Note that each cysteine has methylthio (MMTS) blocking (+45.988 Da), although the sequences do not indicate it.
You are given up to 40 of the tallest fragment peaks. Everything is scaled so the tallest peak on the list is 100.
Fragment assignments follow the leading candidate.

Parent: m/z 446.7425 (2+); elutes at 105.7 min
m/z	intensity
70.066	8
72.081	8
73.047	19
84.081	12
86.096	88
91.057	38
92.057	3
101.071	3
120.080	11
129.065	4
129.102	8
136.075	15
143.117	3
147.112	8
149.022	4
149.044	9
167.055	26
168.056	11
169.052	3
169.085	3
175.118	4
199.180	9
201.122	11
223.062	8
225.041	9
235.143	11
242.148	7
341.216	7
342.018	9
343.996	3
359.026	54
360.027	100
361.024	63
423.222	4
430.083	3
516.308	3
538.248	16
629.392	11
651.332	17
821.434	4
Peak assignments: imm L/I (86.096) | y5 (651.332) | y4 (538.248) | imm K-NH3 (84.081) | imm F (120.080) | y1-H2O (129.102) | y1 (147.112) | b3 (242.148) | b2 (129.065) | y3 (423.222) | y7 (821.434) | a2 (101.071)
Proposed peptides:
- AGLLDFEK	99%
Error: +0.3 ppm; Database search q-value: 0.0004; Protein match: Pre-mRNA-splicing factor CLF1 (CLF1, Q12309); Precursor neutral mass: 891.470 Da; Residues the ladder does not order: F6-E7

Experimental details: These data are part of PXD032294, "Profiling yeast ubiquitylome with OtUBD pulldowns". The sample originates from Saccharomyces cerevisiae. The sample: material: whole cell lysate, affinity pulldown eluate; medium: YPD; time: mid-exponential phase. The digest was prepared with trypsin. Mass spectrometer: Q Exactive.